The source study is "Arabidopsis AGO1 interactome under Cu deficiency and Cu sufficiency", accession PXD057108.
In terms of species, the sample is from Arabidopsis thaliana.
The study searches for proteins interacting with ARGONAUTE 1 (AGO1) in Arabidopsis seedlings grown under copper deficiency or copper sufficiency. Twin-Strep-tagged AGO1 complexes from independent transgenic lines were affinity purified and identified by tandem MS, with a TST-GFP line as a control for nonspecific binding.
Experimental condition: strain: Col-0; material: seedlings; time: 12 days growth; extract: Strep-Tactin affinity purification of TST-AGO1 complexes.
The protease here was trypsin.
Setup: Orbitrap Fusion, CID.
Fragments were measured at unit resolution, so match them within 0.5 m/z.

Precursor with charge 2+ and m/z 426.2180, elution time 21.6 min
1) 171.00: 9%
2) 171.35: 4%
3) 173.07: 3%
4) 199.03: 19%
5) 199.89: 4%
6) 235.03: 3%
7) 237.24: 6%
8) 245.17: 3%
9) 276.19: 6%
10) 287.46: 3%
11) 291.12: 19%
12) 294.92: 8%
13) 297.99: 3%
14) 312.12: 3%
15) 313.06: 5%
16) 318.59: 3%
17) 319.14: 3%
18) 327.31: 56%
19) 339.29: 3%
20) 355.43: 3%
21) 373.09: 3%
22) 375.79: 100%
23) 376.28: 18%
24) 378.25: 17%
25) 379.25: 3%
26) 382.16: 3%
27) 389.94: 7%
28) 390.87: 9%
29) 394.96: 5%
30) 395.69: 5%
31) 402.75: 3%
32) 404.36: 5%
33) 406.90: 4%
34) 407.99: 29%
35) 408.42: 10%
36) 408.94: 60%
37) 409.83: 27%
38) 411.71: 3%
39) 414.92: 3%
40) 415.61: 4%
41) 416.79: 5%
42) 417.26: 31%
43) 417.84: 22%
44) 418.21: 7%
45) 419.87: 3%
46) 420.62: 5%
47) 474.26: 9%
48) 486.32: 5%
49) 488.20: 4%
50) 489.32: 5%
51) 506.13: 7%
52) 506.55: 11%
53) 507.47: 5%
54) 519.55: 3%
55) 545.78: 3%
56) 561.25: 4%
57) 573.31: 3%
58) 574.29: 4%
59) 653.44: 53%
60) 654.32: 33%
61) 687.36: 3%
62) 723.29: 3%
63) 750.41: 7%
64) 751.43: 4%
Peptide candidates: {"TPFQSSGK": "99%"}
Modified residues: none
Error: +3.5 ppm
Explained intensity: 49%
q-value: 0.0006
Measured neutral mass: 850.421 Da
Peak assignments: [(171.00, "a(2)"), (199.03, "b(2)"), (291.12, "y(3)"), (327.31, "y(6)++"), (375.79, "y(7)++"), (378.25, "y(4)"), (379.25, "y(4) 13C"), (417.26, "precursor-H2O++"), (474.26, "b(4)"), (506.55, "y(5)"), (507.47, "y(5) 13C"), (561.25, "b(5)"), (653.44, "y(6)"), (687.36, "b(7)-H2O"), (750.41, "y(7)"), (751.43, "y(7) 13C")]